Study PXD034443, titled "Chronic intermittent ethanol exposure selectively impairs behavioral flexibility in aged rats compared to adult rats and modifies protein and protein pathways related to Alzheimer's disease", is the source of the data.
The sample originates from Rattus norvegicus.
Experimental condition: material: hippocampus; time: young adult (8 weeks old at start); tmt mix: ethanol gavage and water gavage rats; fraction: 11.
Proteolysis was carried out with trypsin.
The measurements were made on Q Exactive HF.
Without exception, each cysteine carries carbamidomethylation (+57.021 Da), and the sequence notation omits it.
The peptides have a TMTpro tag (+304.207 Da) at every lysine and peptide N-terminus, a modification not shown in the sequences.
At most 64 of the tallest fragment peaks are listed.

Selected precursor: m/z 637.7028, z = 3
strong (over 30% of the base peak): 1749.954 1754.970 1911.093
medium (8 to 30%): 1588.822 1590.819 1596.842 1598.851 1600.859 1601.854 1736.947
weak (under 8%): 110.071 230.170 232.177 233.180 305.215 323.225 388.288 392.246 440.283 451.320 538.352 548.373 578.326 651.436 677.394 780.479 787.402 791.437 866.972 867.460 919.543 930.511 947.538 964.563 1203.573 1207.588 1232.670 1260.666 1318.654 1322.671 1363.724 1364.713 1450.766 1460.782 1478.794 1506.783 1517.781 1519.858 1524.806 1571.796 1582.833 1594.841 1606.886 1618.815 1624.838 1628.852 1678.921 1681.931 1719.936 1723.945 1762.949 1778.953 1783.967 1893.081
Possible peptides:
  SWVNRPSELSK | 0.90
Chemical formula: C73[13C]14H141N19[15N]4O24; Calculated monoisotopic mass: 1910.0871 Da; Intensity explained: 25%; Bonds covered: 9 of 10; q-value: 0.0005; Source protein: Myotubularin-related protein 9 (Mtmr9, A6K6G4); Protein positions: 459-469; Order not fixed by the main ion series: P6-S7
Fragment ions: 305.215 = cleaved tag | 392.246 = b1 | 451.320 = y1 | 538.352 = y2 | 578.326 = b2 | 651.436 = y3 | 677.394 = b3 | 780.479 = y4 | 791.437 = b4 | 919.543 = a5 | 930.511 = b5-17 | 947.538 = b5 | 964.563 = y6 | 1232.670 = a8 | 1260.666 = b8 | 1460.782 = b10 | 1519.858 = y10 | 1911.093 = parent